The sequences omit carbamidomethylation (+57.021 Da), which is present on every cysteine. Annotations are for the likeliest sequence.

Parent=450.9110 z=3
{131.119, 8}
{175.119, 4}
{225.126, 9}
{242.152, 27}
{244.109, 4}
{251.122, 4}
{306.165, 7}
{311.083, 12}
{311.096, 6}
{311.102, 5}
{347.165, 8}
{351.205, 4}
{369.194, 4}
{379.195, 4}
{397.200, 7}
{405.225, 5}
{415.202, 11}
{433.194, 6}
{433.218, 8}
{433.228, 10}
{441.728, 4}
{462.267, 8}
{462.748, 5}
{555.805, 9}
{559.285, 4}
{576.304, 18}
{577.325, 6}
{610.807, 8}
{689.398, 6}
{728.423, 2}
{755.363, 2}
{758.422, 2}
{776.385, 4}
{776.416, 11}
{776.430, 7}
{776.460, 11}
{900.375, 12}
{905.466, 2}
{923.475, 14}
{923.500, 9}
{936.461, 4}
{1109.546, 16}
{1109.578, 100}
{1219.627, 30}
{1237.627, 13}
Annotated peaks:
1109.578  y9
1219.627  y10-H2O
242.152  b2
576.304  y5
1237.627  y10
923.500  y8
225.126  b2-NH3
610.807  y10-NH3²⁺
347.165  y3
776.430  y7
689.398  y6
175.119  y1
559.285  y5-NH3
758.422  y7-H2O
Peptide: LQWFSITKGDR
Probability correct: 99%
Modifications: none; Monoisotopic mass: 1349.7092 Da; Error: +1.5 ppm; Share of listed intensity explained: 53%; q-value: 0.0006; Source protein: Myoferlin (D915_000973, A0A4E0RXP6); Protein positions: 740-750; Observed mass: 1349.711 Da; Order taken from the database: T7-K8, G9-D10

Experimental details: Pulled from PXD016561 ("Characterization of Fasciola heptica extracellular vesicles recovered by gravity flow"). Species sampled: Fasciola hepatica. Extracellular vesicles from 5 h adult worm excretory-secretory culture, concentrated by gravity flow dialysis (1000 kDa) and 0.2 µm filtered; in-solution trypsin digestion, C18 stage tip, nanoLC-ESI-MS/MS on Orbitrap Fusion, Mascot/Scaffold search. Conditions of this sample: material: extracellular vesicles from excretory-secretory products; time: adult stage, 5 h culture; extract: gravity flow dialysis isolation. The digestion used trypsin.